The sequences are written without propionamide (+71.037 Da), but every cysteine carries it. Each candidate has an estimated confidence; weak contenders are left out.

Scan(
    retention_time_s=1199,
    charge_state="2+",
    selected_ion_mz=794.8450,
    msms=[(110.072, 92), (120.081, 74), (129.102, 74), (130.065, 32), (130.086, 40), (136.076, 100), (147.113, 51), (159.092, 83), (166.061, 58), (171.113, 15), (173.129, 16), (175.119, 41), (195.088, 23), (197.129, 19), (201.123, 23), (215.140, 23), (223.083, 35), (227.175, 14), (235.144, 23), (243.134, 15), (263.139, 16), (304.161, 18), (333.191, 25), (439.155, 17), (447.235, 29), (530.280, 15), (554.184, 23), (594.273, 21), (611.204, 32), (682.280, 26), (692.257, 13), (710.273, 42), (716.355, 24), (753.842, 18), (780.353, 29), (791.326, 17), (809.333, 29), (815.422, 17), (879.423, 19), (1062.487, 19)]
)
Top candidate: (fo)-HGTDDGVVWM(ox)NWK
Probability correct: 0.80
Not ruled out: something unlisted (prob. 0.20)
Fragment ions: 147.113 [y1]; 333.191 [y2]; 447.235 [y3]; 594.273 [y4]; 780.353 [y5]; 879.423 [y6]; 166.061 [b1]; 223.083 [b2]; 439.155 [b4]; 554.184 [b5]; 611.204 [b6]; 710.273 [b7]; 809.333 [b8]; 129.102 [y1-H2O]; 130.086 [y1-NH3]; 716.355 [y5-CH4SO]; 815.422 [y6-CH4SO]; 692.257 [b7-H2O]; 791.326 [b8-H2O]; 195.088 [a2]; 682.280 [a7]; 110.072 [immonium H]; 159.092 [immonium W]

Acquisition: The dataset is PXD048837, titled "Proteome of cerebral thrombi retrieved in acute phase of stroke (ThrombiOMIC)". Organism: Homo sapiens. Sample conditions: material: cerebral thrombus; clinical group: acute ischemic stroke with large vessel occlusion; treatment: mechanical thrombectomy; extract: gel portion 130-40 kDa, in-gel tryptic digest. Digestion enzyme: trypsin. Tandem mass spectra were obtained on Q Exactive by means of HCD fragmentation.